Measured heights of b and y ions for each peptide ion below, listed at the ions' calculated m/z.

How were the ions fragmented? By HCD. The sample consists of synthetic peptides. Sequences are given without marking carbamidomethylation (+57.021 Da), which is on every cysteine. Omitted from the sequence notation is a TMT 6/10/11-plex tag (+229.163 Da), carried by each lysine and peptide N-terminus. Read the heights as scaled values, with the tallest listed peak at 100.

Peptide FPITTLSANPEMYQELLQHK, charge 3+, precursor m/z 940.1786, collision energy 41
<peaks>
1. 321.200:9 [y3^2]
2. 376.276:100 [y1]
3. 377.239:59 [b1]
4. 513.335:68 [y2]
5. 587.375:19 [b3]
6. 641.393:15 [y3]
7. 688.423:29 [b4]
8. 754.477:22 [y4]
9. 789.471:34 [b5]
10. 867.561:10 [y5]
11. 902.555:19 [b6]
12. 989.587:15 [b7]
13. 996.604:9 [y6]
14. 1060.624:13 [b8]
15. 1174.667:19 [b9]
</peaks>

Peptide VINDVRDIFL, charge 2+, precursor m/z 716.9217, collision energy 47
<peaks>
1. 132.102:2 [y1]
2. 279.170:16 [y2]
3. 329.239:76 [b1]
4. 442.323:28 [b2]
5. 463.785:5 [b6^2]
6. 496.264:2 [y8^2]
7. 521.298:11 [b7^2]
8. 556.366:24 [b3]
9. 663.382:5 [y5]
10. 671.393:100 [b4]
11. 762.451:45 [y6]
12. 770.461:9 [b5]
13. 877.478:2 [y7]
14. 991.521:5 [y8]
15. 1104.605:2 [y9]
</peaks>

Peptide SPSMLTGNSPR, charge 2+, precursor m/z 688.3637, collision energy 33
<peaks>
1. 175.119:11 [y1]
2. 272.172:19 [y2]
3. 317.202:100 [b1]
4. 359.204:5 [y3]
5. 501.287:8 [b3]
6. 530.268:11 [y5]
7. 631.316:12 [y6]
8. 632.328:23 [b4]
9. 744.400:9 [y7]
10. 745.412:20 [b5]
11. 846.459:9 [b6]
12. 875.440:6 [y8]
13. 903.481:6 [b7]
14. 962.472:6 [y9]
15. 1017.524:14 [b8]
16. 1059.525:67 [y10]
17. 1104.556:13 [b9]
</peaks>

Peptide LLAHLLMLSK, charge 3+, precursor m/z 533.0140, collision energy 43
<peaks>
1. 332.721:80 [b4^2]
2. 343.254:8 [b1]
3. 376.276:16 [y1]
4. 389.263:21 [b5^2]
5. 445.805:4 [b6^2]
6. 456.338:21 [b2]
7. 463.308:38 [y2]
8. 527.375:100 [b3]
9. 576.392:25 [y3]
10. 664.434:25 [b4]
11. 707.432:23 [y4]
12. 777.518:1 [b5]
13. 820.516:11 [y5]
14. 933.600:2 [y6]
</peaks>

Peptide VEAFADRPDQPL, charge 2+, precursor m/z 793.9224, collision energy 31
<peaks>
1. 229.155:10 [y2]
2. 329.239:10 [b1]
3. 357.213:1 [y3]
4. 458.281:10 [b2]
5. 509.780:8 [b7^2]
6. 529.318:5 [b3]
7. 569.293:2 [y5]
8. 615.819:100 [b9^2]
9. 676.387:4 [b4]
10. 679.849:22 [b10^2]
11. 725.394:12 [y6]
12. 728.375:2 [b11^2]
13. 747.424:4 [b5]
14. 862.451:12 [b6]
15. 911.458:2 [y8]
16. 1018.552:1 [b7]
17. 1058.526:3 [y9]
18. 1129.564:4 [y10]
19. 1230.632:3 [b9]
20. 1258.606:7 [y11]
21. 1358.690:2 [b10]
</peaks>

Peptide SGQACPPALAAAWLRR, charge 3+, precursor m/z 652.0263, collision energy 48
<peaks>
1. 175.119:53 [y1]
2. 317.202:12 [b1]
3. 331.220:2 [y2]
4. 374.224:22 [b2]
5. 386.732:2 [y6^2]
6. 478.793:1 [y8^2]
7. 502.282:100 [b3]
8. 562.838:5 [y10^2]
9. 573.319:62 [b4]
10. 611.364:2 [y11^2]
11. 701.421:2 [y5]
12. 733.350:37 [b5]
13. 772.458:2 [y6]
14. 830.403:1 [b6]
15. 843.495:3 [y7]
16. 956.579:1 [y8]
17. 998.493:1 [b8]
18. 1027.616:1 [y9]
19. 1124.669:2 [y10]
</peaks>

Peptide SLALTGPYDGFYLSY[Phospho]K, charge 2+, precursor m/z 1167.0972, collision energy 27
<peaks>
1. 317.202:12 [b1]
2. 376.276:19 [y1]
3. 430.286:24 [b2]
4. 501.323:46 [b3]
5. 614.407:66 [b4]
6. 619.305:11 [y2]
7. 706.337:27 [y3]
8. 715.455:65 [b5]
9. 772.477:34 [b6]
10. 781.362:1 [y10^2]
11. 809.873:3 [y11^2]
12. 819.422:16 [y4]
13. 860.397:2 [y12^2]
14. 916.939:3 [y13^2]
15. 982.485:14 [y5]
16. 1009.000:2 [y15^2]
17. 1147.620:100 [b9]
18. 1186.575:100 [y7]
19. 1204.641:4 [b10]
20. 1301.602:8 [y8]
21. 1351.710:8 [b11]
22. 1464.665:2 [y9]
23. 1514.773:7 [b12]
24. 1561.718:17 [y10]
25. 1618.739:27 [y11]
26. 1714.889:3 [b14]
27. 1719.787:16 [y12]
28. 1832.871:6 [y13]
29. 1903.908:4 [y14]
30. 1957.919:2 [b15]
</peaks>

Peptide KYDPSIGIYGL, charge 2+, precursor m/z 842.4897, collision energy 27
<peaks>
1. 189.123:2 [y2]
2. 352.187:14 [y3]
3. 465.271:1 [y4]
4. 522.292:2 [y5]
5. 525.305:5 [b5^2]
6. 581.847:18 [b6^2]
7. 587.428:2 [b1]
8. 610.358:45 [b7^2]
9. 635.376:2 [y6]
10. 666.900:100 [b8^2]
11. 748.432:65 [b9^2]
12. 750.491:1 [b2]
13. 776.942:27 [b10^2]
14. 819.461:19 [y8]
15. 865.518:26 [b3]
16. 1049.603:2 [b5]
17. 1162.687:4 [b6]
18. 1219.709:2 [b7]
19. 1332.793:4 [b8]
</peaks>

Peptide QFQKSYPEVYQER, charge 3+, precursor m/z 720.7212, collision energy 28
<peaks>
1. 175.119:43 [y1]
2. 304.162:3 [y2]
3. 358.229:20 [b1]
4. 460.727:7 [y7^2]
5. 495.810:17 [b4^2]
6. 505.297:7 [b2]
7. 539.326:27 [b5^2]
8. 595.283:7 [y4]
9. 620.858:100 [b6^2]
10. 633.356:7 [b3]
11. 694.352:20 [y5]
12. 733.906:53 [b8^2]
13. 764.404:13 [y10^2]
14. 783.440:40 [b9^2]
15. 828.433:7 [y11^2]
16. 864.972:20 [b10^2]
17. 901.967:27 [y12^2]
18. 920.447:40 [y7]
19. 929.001:10 [b11^2]
20. 993.522:20 [b12^2]
21. 1083.510:7 [y8]
22. 1170.543:7 [y9]
</peaks>

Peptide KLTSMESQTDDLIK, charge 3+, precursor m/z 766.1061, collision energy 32
<peaks>
1. 294.218:3 [b1^2]
2. 350.760:5 [b2^2]
3. 376.276:83 [y1]
4. 401.284:15 [b3^2]
5. 444.800:18 [b4^2]
6. 489.360:53 [y2]
7. 510.320:18 [b5^2]
8. 574.841:63 [b6^2]
9. 587.428:8 [b1]
10. 602.444:38 [y3]
11. 618.357:40 [b7^2]
12. 682.386:48 [b8^2]
13. 717.471:33 [y4]
14. 732.910:30 [b9^2]
15. 790.424:42 [b10^2]
16. 832.498:38 [y5]
17. 847.937:100 [b11^2]
18. 888.592:3 [b4]
19. 904.479:37 [b12^2]
20. 933.545:43 [y6]
21. 961.021:13 [b13^2]
22. 1019.632:5 [b5]
23. 1061.604:18 [y7]
24. 1148.636:28 [y8]
25. 1235.707:8 [b7]
26. 1694.867:3 [b11]
</peaks>

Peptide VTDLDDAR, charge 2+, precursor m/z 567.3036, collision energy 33
<peaks>
1. 175.119:9 [y1]
2. 246.156:100 [y2]
3. 329.239:9 [b1]
4. 361.183:13 [y3]
5. 430.286:2 [b2]
6. 545.313:16 [b3]
7. 589.294:8 [y5]
8. 658.397:2 [b4]
9. 773.424:7 [b5]
10. 805.369:3 [y7]
11. 888.451:24 [b6]
12. 959.488:1 [b7]
</peaks>